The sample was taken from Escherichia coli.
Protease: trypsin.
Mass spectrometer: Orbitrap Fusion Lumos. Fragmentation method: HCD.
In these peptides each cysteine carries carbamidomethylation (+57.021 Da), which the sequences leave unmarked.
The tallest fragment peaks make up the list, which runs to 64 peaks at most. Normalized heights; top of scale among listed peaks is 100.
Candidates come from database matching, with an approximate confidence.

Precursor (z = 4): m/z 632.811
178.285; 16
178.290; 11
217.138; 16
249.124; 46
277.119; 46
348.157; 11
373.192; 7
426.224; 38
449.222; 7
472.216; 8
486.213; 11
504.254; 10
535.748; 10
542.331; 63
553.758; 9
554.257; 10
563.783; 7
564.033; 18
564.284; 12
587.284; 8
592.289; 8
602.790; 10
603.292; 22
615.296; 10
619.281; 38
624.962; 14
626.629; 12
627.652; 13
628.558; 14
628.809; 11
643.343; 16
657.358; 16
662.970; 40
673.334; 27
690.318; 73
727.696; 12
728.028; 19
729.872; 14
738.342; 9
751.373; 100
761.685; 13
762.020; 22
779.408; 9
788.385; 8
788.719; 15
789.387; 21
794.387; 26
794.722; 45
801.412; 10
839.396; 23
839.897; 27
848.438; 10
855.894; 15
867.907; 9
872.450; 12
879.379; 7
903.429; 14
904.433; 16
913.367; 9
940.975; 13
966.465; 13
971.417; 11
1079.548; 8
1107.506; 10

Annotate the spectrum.
542.331 = y(5), 657.358 = y(6) +D, 426.224 = y(8)++ +GH, 966.465 = y(9) +D, 1079.548 = y(10) +I, 673.334 = y(12)++ +HE, 449.222 = y(12)+++, 729.872 = y(13)++ +I, 779.408 = y(14)++ +V, 940.975 = y(16)++ +WH, 627.652 = y(16)+++, 727.696 = y(18)+++ +YH, 751.373 = y(19)+++ +A, 563.783 = y(19)++++, 794.387 = y(20)+++ +E, 277.119 = b(2) +FE, 348.157 = b(3) +A, 971.417 = b(7), 486.213 = b(7)++, 535.748 = b(8)++ +V, 592.289 = b(9)++ +I, 839.396 = b(13)++, 867.907 = b(14)++ +G, 662.970 = b(16)+++ +HD, 761.685 = b(19)+++ +PQA, 249.124 = a(2), 628.558 = p-NH3++++, 564.033 = y(19)++++ M+1, 564.284 = y(19)++++ M+2, 628.809 = p-NH3++++ M+1, 728.028 = y(18)+++ M+1, 762.020 = b(19)+++ M+1, 794.722 = y(20)+++ M+1, 839.897 = b(13)++ M+1

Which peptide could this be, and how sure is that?
FEAYHWHVIHEIDGHDPQAVK (almost certain)
Probably co-isolated: MIQEQTM[Oxidation]LNVADNSGAR (3+, m/z 631.97): 373.192 = b(3), 504.254 = y(5), 619.281 = y(6), 690.318 = y(7), 789.387 = y(8), 903.429 = y(9)